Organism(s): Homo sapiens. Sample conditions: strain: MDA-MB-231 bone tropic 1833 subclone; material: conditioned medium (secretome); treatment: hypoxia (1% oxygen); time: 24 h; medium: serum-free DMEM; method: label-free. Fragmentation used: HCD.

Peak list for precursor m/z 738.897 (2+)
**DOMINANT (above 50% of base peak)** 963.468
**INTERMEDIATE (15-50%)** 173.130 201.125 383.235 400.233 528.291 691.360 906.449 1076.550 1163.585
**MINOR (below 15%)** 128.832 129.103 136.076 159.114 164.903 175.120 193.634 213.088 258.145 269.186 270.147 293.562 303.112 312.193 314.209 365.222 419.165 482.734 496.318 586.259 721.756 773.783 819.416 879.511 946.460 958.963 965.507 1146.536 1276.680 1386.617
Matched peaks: {"y1": 175.12, "y3": 400.23, "y4": 528.29, "y5": 691.36, "y6": 819.42, "y7": 906.45, "y8": 963.47, "y9": 1076.55, "y10": 1163.59, "y11": 1276.68, "b2": 201.13, "b3": 314.21, "b4-H2O": 383.24, "b5-H2O": 496.32, "a2": 173.13, "internal SLG": 258.15, "Imm-Y": 136.08}
Call: SLLSLGSQYQPQR [0.99]
Modified residues: none
Chemical formula: C64H105N19O21
Monoisotopic mass: 1475.7732 Da
Matched intensity: 82%
Backbone bonds with an ion: 10 of 12
From protein: Protein-lysine 6-oxidase (LOX, P28300)
Protein positions: 56-68
Species: Homo sapiens
Precursor neutral mass: 1475.779 Da
Order not fixed by the main ion series: S1-L2, P11-Q12